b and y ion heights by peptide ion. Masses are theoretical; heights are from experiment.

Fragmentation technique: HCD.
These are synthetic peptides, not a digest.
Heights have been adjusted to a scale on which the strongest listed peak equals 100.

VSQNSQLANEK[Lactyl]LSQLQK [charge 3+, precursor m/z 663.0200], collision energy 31
138.089, 0.8 [y(2) 2+];
147.113, 74.4 [y(1)];
187.108, 33.9 [b(2)];
275.171, 17.3 [y(2)];
315.166, 12.2 [b(3)];
358.719, 5.5 [y(6) 2+];
388.255, 28.3 [y(3)];
429.209, 25.6 [b(4)];
458.777, 1.2 [y(7) 2+];
516.314, 12.9 [y(4)];
580.320, 9.2 [y(9) 2+];
603.346, 100.0 [y(5)];
615.838, 0.6 [y(10) 2+];
644.300, 46.0 [b(6)];
692.857, 0.9 [b(12) 2+];
716.430, 88.5 [y(6)];
736.409, 3.7 [y(12) 2+];
757.384, 13.4 [b(7)];
828.421, 14.5 [b(8)];
856.944, 2.1 [b(15) 2+];
916.546, 38.3 [y(7)];
942.464, 2.0 [b(9)];
1045.589, 8.8 [y(8)];
1071.506, 25.7 [b(10)];
1159.632, 20.7 [y(9)];
1230.669, 11.9 [y(10)];
1271.623, 2.0 [b(11)];
1343.753, 0.6 [y(11)];
1558.844, 0.7 [y(13)]

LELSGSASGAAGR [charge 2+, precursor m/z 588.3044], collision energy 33
175.119, 7.3 [y(1)];
232.140, 2.9 [y(2)];
243.134, 73.3 [b(2)];
303.178, 3.6 [y(3)];
338.672, 0.6 [y(8) 2+];
356.218, 4.4 [b(3)];
374.215, 1.8 [y(4)];
410.699, 1.1 [y(10) 2+];
431.236, 14.2 [y(5)];
443.250, 1.4 [b(4)];
467.241, 1.7 [y(11) 2+];
518.268, 25.3 [y(6)];
589.305, 21.2 [y(7)];
676.337, 18.1 [y(8)];
733.359, 55.5 [y(9)];
820.391, 100.0 [y(10)];
933.475, 63.1 [y(11)];
944.468, 1.0 [b(11)];
1062.517, 6.9 [y(12)]

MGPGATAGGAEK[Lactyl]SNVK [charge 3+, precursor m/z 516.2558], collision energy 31
147.113, 100.0 [y(1)];
189.069, 6.2 [b(2)];
246.181, 18.8 [y(2)];
324.190, 23.9 [y(5) 2+];
360.224, 22.8 [y(3)];
388.711, 12.9 [y(6) 2+];
414.181, 9.1 [b(5)];
424.230, 19.0 [y(7) 2+];
447.256, 73.2 [y(4)];
452.740, 18.6 [y(8) 2+];
515.228, 27.0 [b(6)];
550.756, 6.4 [b(12) 2+];
586.265, 10.9 [b(7)];
643.287, 7.8 [b(8)];
647.372, 95.1 [y(5)];
679.849, 3.6 [y(14) 2+];
700.308, 14.6 [b(9)];
700.827, 14.6 [b(15) 2+];
771.345, 20.3 [b(10)];
776.415, 62.2 [y(6)];
847.452, 16.1 [y(7)];
900.388, 4.5 [b(11)];
904.473, 15.4 [y(8)];
961.495, 24.2 [y(9)];
1032.532, 0.7 [y(10)];
1301.579, 3.9 [b(14)]

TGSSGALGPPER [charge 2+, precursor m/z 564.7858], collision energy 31
159.076, 33.0 [b(2)];
175.119, 100.0 [y(1)];
304.162, 0.8 [y(2)];
370.208, 0.6 [y(7) 2+];
398.719, 1.2 [y(8) 2+];
401.214, 13.4 [y(3)];
461.199, 2.9 [b(6)];
498.267, 16.1 [y(4)];
514.262, 1.3 [y(11) 2+];
555.289, 48.9 [y(5)];
574.283, 1.1 [b(7)];
631.305, 1.4 [b(8)];
668.373, 20.3 [y(6)];
728.357, 0.3 [b(9)];
739.410, 8.0 [y(7)];
796.431, 15.1 [y(8)];
883.463, 12.5 [y(9)];
970.495, 5.7 [y(10)];
1027.517, 0.8 [y(11)]

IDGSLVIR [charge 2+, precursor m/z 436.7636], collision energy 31
175.119, 47.2 [y(1)];
229.118, 38.1 [b(2)];
250.681, 0.3 [y(4) 2+];
286.140, 3.0 [b(3)];
288.203, 6.9 [y(2)];
373.172, 3.5 [b(4)];
387.271, 13.0 [y(3)];
486.256, 1.9 [b(5)];
500.355, 16.3 [y(4)];
587.388, 10.7 [y(5)];
644.409, 94.5 [y(6)];
698.408, 1.9 [b(7)];
759.436, 100.0 [y(7)]

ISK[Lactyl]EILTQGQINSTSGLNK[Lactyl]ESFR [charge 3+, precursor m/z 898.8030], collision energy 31
175.119, 100.0 [y(1)];
201.123, 39.5 [b(2)];
322.187, 14.0 [b(5) 2+];
322.187, 14.0 [y(2)];
401.239, 34.0 [b(3)];
409.219, 27.6 [y(3)];
511.767, 2.0 [y(8) 2+];
530.282, 53.7 [b(4)];
538.262, 21.2 [y(4)];
605.807, 2.7 [y(10) 2+];
643.366, 16.5 [b(5)];
706.344, 1.2 [y(12) 2+];
756.450, 8.0 [b(6)];
826.916, 7.2 [y(14) 2+];
852.421, 13.9 [y(6)];
857.498, 7.5 [b(7)];
965.505, 28.4 [y(7)];
985.556, 1.4 [b(8)];
1022.527, 33.5 [y(8)];
1042.578, 1.4 [b(9)];
1109.559, 18.6 [y(9)];
1210.606, 26.9 [y(10)];
1247.643, 2.0 [y(21) 2+];
1283.721, 7.8 [b(11)];
1297.638, 12.3 [y(11)];
1411.681, 17.3 [y(12)];
1585.843, 2.8 [b(14)]